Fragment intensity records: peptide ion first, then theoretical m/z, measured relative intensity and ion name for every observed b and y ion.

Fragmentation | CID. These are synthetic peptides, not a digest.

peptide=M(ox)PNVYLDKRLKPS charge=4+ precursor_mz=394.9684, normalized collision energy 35
166.102	1 "y3 2+"
203.103	3 "y2"
222.644	1 "y4 2+"
243.497	93 "y6 3+"
245.095	4 "b2"
281.840	2 "y7 3+"
300.695	2 "y5 2+"
319.534	18 "y8 3+"
331.198	1 "y3"
359.138	5 "b3"
364.742	46 "y6 2+"
373.889	25 "y9 3+"
378.531	1 "b9 3+"
406.912	7 "y10 3+"
416.225	1 "b10 3+"
422.256	25 "y7 2+"
444.282	1 "y4"
444.926	7 "y11 3+"
458.207	29 "b4"
458.924	7 "b11 3+"
477.277	100 "y12 3+"
478.798	78 "y8 2+"
491.275	2 "b12 3+"
560.330	20 "y9 2+"
567.292	1 "b9 2+"
600.383	1 "y5"
609.864	2 "y10 2+"
621.270	5 "b5"
623.834	1 "b10 2+"
666.885	2 "y11 2+"
687.882	1 "b11 2+"
715.412	1 "y12 2+"
728.478	1 "y6"
734.354	1 "b6"
736.408	1 "b12 2+"
849.381	14 "b7"
956.589	1 "y8"

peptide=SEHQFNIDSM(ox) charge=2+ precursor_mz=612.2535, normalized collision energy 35
217.082	1 "b2"
253.085	25 "y2"
315.138	3 "b5 2+"
354.141	3 "b3"
368.112	35 "y3"
372.159	1 "b6 2+"
428.701	1 "b7 2+"
481.196	15 "y4"
482.199	11 "b4"
486.215	2 "b8 2+"
504.216	1 "y8 2+"
529.731	5 "b9 2+"
568.737	1 "y9 2+"
595.239	34 "y5"
629.268	21 "b5"
742.308	4 "y6"
743.311	33 "b6"
856.395	100 "b7"
870.366	3 "y7"
971.422	44 "b8"
1007.425	2 "y8"
1058.454	25 "b9"
1136.468	1 "y9"

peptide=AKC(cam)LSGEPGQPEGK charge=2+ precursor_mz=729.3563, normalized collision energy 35
204.134	1 "y2"
333.177	1 "y3"
360.170	7 "b3"
421.206	1 "y8 2+"
422.205	1 "b8 2+"
430.230	55 "y4"
449.717	1 "y9 2+"
450.716	1 "b9 2+"
473.254	9 "b4"
493.233	1 "y10 2+"
514.745	1 "b10 2+"
558.288	1 "y5"
560.286	8 "b5"
615.310	3 "y6"
617.308	3 "b6"
629.790	4 "y12 2+"
656.304	1 "b13 2+"
693.838	3 "y13 2+"
712.362	100 "y7"
746.350	34 "b7"
841.405	5 "y8"
843.403	1 "b8"
898.427	28 "y9"
900.424	4 "b9"
985.458	39 "y10"
1028.483	57 "b10"
1098.543	18 "y11"
1125.536	1 "b11"
1254.578	10 "b12"
1258.573	22 "y12"
1311.600	2 "b13"

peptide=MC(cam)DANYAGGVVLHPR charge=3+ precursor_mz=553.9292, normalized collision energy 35
175.119	1 "y1"
205.119	1 "y3 2+"
261.661	1 "y4 2+"
272.172	8 "y2"
292.078	10 "b2"
311.195	6 "y5 2+"
360.729	2 "y6 2+"
389.240	3 "y7 2+"
407.105	4 "b3"
409.231	15 "y3"
417.751	6 "y8 2+"
453.269	4 "y9 2+"
478.142	2 "b4"
522.315	16 "y4"
591.823	13 "y11 2+"
592.185	13 "b5"
621.383	19 "y5"
627.341	15 "y12 2+"
684.855	100 "y13 2+"
694.808	3 "b13 2+"
720.452	3 "y6"
743.334	1 "b14 2+"
755.249	6 "b6"
764.870	59 "y14 2+"
777.473	3 "y7"
826.286	1 "b7"
834.494	9 "y8"
883.307	1 "b8"
905.532	2 "y9"
940.329	8 "b9"
1039.397	3 "b10"
1068.595	1 "y10"
1138.466	2 "b11"
1251.550	1 "b12"
1253.675	1 "y12"
1368.702	1 "y13"

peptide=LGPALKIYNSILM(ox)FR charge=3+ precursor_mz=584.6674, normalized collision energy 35
171.113	2 "b2"
175.119	4 "y1"
235.115	2 "y3 2+"
268.166	4 "b3"
291.657	12 "y4 2+"
322.187	15 "y2"
339.203	12 "b4"
347.237	3 "b7 2+"
348.199	13 "y5 2+"
391.715	9 "y6 2+"
428.768	4 "b8 2+"
448.737	8 "y7 2+"
452.287	50 "b5"
469.223	39 "y3"
485.790	13 "b9 2+"
529.306	48 "b10 2+"
530.268	14 "y8 2+"
580.382	1 "b6"
582.307	1 "y4"
642.390	6 "b12 2+"
650.858	26 "y10 2+"
693.466	19 "b7"
695.391	31 "y5"
707.400	42 "y11 2+"
715.907	19 "b13 2+"
742.918	9 "y12 2+"
782.423	39 "y6"
789.442	7 "b14 2+"
791.445	100 "y13 2+"
819.955	38 "y14 2+"
856.529	11 "b8"
896.466	9 "y7"
970.572	8 "b9"
1057.604	15 "b10"
1059.529	2 "y8"
1170.688	5 "b11"
1172.613	1 "y9"

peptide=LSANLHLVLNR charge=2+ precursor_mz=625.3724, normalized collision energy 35
175.119	1 "y1"
201.123	3 "b2"
272.160	4 "b3"
289.162	8 "y2"
375.219	2 "b7 2+"
376.232	8 "y6 2+"
386.203	9 "b4"
402.246	37 "y3"
432.774	6 "y7 2+"
481.295	9 "b9 2+"
499.287	10 "b5"
501.314	53 "y4"
525.314	59 "y9 2+"
538.317	1 "b10 2+"
568.830	39 "y10 2+"
614.398	60 "y5"
636.346	18 "b6"
749.430	28 "b7"
751.457	100 "y6"
848.499	29 "b8"
864.541	18 "y7"
961.583	13 "b9"
978.584	10 "y8"
1049.621	4 "y9"
1075.626	6 "b10"
1136.653	2 "y10"

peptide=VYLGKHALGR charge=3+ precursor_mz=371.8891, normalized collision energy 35
173.116	1 "y3 2+"
175.119	1 "y1"
208.634	1 "y4 2+"
232.140	2 "y2"
263.139	12 "b2"
277.164	8 "y5 2+"
281.173	1 "b5 2+"
341.211	2 "y6 2+"
345.224	3 "y3"
349.703	2 "b6 2+"
376.223	1 "b3"
385.221	1 "b7 2+"
416.262	5 "y4"
426.264	100 "y8 2+"
433.245	1 "b4"
441.763	1 "b8 2+"
470.274	1 "b9 2+"
507.796	24 "y9 2+"
553.320	8 "y5"
561.340	1 "b5"
681.415	1 "y6"
698.398	1 "b6"
738.437	1 "y7"
769.436	1 "b7"